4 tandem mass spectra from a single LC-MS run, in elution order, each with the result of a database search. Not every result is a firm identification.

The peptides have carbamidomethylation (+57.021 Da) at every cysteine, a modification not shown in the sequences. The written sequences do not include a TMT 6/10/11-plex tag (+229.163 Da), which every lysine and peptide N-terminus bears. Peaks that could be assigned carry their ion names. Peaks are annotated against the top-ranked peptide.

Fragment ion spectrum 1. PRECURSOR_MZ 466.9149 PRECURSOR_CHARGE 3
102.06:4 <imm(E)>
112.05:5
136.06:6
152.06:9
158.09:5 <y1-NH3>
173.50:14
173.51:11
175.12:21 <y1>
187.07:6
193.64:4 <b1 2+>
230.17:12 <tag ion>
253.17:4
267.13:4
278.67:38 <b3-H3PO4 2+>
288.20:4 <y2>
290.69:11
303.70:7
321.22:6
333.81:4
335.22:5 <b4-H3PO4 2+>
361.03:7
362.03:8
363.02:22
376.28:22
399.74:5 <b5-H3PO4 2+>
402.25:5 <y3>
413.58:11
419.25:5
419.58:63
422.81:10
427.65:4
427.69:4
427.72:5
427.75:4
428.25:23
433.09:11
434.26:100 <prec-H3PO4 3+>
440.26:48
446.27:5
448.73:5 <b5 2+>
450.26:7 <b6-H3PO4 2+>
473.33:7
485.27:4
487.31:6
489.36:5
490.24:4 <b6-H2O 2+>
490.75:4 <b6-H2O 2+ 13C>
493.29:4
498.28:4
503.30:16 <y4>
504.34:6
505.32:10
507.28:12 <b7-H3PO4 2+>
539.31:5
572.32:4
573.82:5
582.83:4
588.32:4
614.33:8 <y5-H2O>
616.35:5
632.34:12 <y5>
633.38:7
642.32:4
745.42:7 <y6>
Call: RTS[Phospho]IETNIR
P(correct): 95%
Other candidates: RT[Phospho]SIETNIR [5%]
Positional isomers that this scan does not fully resolve.
Bonds covered: 7 of 8

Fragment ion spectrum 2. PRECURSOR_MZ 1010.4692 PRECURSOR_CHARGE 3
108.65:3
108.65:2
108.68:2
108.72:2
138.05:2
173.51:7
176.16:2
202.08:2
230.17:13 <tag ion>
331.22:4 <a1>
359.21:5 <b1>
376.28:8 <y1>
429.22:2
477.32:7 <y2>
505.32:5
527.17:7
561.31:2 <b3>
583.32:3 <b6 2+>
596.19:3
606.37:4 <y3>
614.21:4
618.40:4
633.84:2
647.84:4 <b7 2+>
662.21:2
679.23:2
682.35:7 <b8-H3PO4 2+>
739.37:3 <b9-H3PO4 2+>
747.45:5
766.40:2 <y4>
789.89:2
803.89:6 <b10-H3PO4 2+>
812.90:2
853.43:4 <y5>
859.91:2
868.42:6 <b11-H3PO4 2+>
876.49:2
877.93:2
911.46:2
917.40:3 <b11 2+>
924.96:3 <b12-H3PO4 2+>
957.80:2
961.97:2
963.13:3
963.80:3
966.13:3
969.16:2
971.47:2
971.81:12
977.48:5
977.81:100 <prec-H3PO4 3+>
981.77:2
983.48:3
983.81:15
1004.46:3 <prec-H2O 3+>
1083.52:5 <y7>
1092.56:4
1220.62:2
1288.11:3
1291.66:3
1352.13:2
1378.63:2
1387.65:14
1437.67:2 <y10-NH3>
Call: ETTCSKES[Phospho]NEELTESCETK
P(correct): 98%
Other candidates: nothing close
Bonds covered: 11 of 18; Taxon: Homo sapiens

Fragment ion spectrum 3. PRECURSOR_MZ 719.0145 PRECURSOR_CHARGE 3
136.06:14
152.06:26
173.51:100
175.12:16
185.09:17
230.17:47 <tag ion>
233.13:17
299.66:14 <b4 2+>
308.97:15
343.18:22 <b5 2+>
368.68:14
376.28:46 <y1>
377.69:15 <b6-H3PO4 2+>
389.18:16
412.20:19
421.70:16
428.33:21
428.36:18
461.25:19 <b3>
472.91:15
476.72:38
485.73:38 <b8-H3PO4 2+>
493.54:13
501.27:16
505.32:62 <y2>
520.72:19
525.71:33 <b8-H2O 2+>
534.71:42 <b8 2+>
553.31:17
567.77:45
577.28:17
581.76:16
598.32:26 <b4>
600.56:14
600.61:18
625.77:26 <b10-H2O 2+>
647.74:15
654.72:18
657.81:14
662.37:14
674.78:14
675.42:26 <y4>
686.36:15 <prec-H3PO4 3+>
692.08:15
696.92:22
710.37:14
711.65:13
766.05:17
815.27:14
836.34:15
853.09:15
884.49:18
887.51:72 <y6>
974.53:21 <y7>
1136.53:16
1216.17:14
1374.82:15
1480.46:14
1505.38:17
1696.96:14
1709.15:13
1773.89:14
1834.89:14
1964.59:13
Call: SSGHSS[Phospho]SELSPDAVEK
P(correct): 70%
Other candidates: SSGHS[Phospho]SSELSPDAVEK [15%]; SSGHSSS[Phospho]ELSPDAVEK [15%]
Positional isomers that this scan does not fully resolve.
Taxon: Homo sapiens

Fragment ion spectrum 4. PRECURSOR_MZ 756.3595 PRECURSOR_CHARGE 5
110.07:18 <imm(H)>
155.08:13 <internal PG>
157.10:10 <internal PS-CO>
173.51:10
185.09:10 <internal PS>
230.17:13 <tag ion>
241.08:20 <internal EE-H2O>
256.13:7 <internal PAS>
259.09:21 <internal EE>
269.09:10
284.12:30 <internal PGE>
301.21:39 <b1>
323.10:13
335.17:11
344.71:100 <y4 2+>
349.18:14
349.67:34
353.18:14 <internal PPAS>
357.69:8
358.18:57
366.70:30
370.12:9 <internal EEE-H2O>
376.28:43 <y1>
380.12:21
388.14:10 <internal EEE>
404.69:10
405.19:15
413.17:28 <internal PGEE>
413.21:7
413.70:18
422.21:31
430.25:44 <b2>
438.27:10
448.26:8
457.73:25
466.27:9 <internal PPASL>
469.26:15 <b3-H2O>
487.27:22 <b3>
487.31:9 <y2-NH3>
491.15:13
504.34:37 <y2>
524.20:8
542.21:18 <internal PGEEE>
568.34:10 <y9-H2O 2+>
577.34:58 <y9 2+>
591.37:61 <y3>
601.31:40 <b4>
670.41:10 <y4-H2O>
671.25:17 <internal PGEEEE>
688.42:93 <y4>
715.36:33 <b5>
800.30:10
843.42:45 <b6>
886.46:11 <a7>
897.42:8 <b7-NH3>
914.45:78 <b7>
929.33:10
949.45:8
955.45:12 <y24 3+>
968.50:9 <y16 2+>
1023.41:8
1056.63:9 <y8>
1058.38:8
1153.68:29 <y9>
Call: AEGNNQAPGEEEEEEEEATNTHPPASLPSQK
P(correct): 90%
Other candidates: nothing close
Bonds covered: 14 of 30; Taxon: Homo sapiens

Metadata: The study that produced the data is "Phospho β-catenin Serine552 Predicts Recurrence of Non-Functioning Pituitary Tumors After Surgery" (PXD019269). Species sampled: Homo sapiens. Recorded for this sample: material: pituitary tumour tissue; clinical group: non-functioning pituitary tumour; extract: TiO2 phosphopeptide enrichment; tmt channels: non-invasive/non-recurrent (126), invasive (127, 129), recurrent (130); fraction: bRPLC fraction 6. The protease here was trypsin. Acquired on LTQ Orbitrap with HCD.